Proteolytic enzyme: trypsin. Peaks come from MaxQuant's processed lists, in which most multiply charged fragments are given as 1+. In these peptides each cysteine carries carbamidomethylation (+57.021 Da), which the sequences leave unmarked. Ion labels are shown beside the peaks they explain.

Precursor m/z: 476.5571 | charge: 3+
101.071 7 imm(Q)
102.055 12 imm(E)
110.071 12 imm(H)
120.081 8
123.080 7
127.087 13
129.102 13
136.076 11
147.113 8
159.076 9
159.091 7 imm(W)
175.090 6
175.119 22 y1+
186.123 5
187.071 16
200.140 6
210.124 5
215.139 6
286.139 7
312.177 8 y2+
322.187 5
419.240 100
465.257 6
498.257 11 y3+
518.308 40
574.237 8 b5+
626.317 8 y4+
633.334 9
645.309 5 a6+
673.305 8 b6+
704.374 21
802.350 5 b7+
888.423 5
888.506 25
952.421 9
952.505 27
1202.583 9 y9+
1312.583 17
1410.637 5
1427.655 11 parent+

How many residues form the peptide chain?
A total of 11 residues.

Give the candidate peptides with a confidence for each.
(pyro)-QNPHNVEQWHR (near certain)

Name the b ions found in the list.
b5, b6 and b7.

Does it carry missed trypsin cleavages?
No.

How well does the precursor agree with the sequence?
Theoretical m/z = 476.5570, thus error = +0.3 ppm.

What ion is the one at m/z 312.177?
m/z 312.177 represents y2+, namely the last 2 residues (HR), charge 1+.